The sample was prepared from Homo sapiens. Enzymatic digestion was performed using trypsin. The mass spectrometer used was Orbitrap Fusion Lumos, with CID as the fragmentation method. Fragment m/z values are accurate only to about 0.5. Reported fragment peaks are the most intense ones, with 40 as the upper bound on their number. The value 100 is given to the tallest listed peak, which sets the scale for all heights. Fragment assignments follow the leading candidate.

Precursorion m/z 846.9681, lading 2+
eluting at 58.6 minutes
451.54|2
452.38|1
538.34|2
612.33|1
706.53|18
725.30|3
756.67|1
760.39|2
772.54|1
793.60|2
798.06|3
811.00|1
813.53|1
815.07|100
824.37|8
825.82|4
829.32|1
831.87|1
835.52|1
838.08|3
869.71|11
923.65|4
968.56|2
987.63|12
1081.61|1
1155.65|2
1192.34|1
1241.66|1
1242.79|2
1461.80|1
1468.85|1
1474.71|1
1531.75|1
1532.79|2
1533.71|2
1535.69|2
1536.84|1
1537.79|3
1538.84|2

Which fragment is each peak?
m/z 706.53: y4
m/z 725.30: b3
m/z 824.37: b4
m/z 838.08: precursor-H2O++
m/z 869.71: y5
m/z 968.56: y6
m/z 987.63: b5
m/z 1155.65: b7

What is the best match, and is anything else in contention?
[TMTpro]-M[Oxidation]C[Carbamidomethyl]LVYPASK[TMTpro]
How sure: high

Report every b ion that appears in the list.
b3, b4, b5 and b7.